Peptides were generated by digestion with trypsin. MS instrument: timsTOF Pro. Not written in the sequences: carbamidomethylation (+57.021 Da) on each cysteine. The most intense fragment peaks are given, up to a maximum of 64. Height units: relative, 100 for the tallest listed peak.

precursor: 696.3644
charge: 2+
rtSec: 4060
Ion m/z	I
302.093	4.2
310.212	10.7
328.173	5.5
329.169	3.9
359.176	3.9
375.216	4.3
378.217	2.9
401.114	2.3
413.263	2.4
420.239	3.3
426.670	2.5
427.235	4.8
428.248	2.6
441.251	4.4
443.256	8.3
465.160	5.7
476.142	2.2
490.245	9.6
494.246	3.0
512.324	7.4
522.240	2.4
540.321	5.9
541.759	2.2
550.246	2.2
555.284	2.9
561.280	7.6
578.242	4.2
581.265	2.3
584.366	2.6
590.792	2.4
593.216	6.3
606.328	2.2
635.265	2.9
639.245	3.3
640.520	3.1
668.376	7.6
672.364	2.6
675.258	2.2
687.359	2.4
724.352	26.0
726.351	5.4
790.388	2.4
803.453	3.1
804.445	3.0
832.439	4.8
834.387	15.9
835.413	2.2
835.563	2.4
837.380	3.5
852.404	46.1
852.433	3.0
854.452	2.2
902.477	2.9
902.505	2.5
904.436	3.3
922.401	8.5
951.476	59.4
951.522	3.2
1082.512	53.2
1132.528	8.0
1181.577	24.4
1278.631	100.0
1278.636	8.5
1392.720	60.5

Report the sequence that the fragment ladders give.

The precursor ion (m/z 696.3644, charge 2+) has a neutral mass of 1390.714 Da.

Here is the y series, read from the C-terminus and starting from water plus a proton (19.018):
y? 375.216: +356.198 = residues not identified by this step
y? 490.245: +115.029 = D
y? 561.280: +71.035 = A
y? 724.352: +163.072 = Y
y? 852.404: +128.052 = Q
y? 951.476: +99.072 = V
y? 1082.512: +131.036 = M
y? 1181.577: +99.065 = V
y? 1278.636: +97.059 = P
The gap from the last y ion to the whole peptide (MH+) is 113.09, which corresponds to L/I

In the b series, reading runs from the N-terminus and begins at a proton (1.007):
b? 310.212: +309.205 = residues not identified by this step
b? 441.251: +131.039 = M
b? 540.321: +99.070 = V
b? 668.376: +128.055 = Q
b? 902.477: +234.101 = a gap consistent with A + Y, or F + S, or H + P
b? 1132.528: +230.051 = perhaps D + D
Last b ion to MH+ minus water: 241.18 = a gap consistent with K + L/I

From b 1132.528, y 375.216 and the neutral mass: 115.02 = D

Together the steps give LPVMVQYADD(241.18 Da), with each open stretch written as its mass. Read L as L or I.

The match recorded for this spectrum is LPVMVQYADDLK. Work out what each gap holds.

LK weighs 241.179, for the gap of 241.18.
Calculated mass 1390.717 Da; observed 1390.714 Da.

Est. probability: 99%
Fragment matches:
m/z 375.216: y3
m/z 490.245: y4
m/z 561.280: y5
m/z 724.352: y6
m/z 852.404: y7
m/z 951.476: y8
m/z 1082.512: y9
m/z 541.759: y9++
m/z 1181.577: y10
m/z 1278.636: y11
m/z 310.212: b3
m/z 441.251: b4
m/z 540.321: b5
m/z 668.376: b6
m/z 902.477: b8
m/z 1132.528: b10
m/z 834.387: y7-H2O
m/z 512.324: a5
m/z 687.359: precursor-H2O++
m/z 427.235: internal-PVMV
m/z 465.160: internal-YADD